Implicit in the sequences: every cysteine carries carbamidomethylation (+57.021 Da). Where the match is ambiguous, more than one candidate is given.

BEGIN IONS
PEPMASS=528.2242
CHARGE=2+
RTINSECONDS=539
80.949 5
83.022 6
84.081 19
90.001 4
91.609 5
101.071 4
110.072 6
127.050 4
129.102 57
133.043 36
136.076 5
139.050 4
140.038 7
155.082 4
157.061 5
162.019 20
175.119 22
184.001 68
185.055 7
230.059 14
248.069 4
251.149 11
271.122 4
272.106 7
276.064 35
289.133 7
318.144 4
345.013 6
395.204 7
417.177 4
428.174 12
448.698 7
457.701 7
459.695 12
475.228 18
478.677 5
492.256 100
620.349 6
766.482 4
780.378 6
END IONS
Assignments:
m/z 84.081: immonium K-NH3
m/z 133.043: a1
m/z 136.076: immonium Y
m/z 155.082: internal PG
m/z 175.119: y1
m/z 248.069: a2
m/z 276.064: b2
m/z 289.133: internal CK
m/z 318.144: internal PGY
m/z 395.204: y3
m/z 475.228: y4-NH3
m/z 492.256: y4
m/z 620.349: y5
m/z 780.378: y6
Top hit: CDCKPGYR
Conf.: confident, 99%
PTMs: only the fixed ones
Elemental formula: C42H66N14O14S2
Theoretical neutral mass: 1054.4324 Da
Share of listed intensity explained: 48%
Bond coverage: 5 of 7
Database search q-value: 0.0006
Protein match: Fibrillin-1 (FBN1, P35555)
Protein positions: 1833-1840
Measured neutral mass: 1054.434 Da
Residues the ladder does not order: C1-D2, G6-Y7

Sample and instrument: organism=Homo sapiens. Cryo-milled skin was extracted step-wise into a cellular fraction (NaCl/CHAPS), a soluble ECM fraction (chaotrope) and an insoluble ECM fraction (CNBr digest). Each fraction was digested by FASP with trypsin and analysed by nanoLC C18 120-min gradient on an LTQ Orbitrap Velos with top-20 CID. Sample conditions: material: skin, forearm (sun-exposed). Protein cleavage by trypsin. Run on LTQ Orbitrap Velos.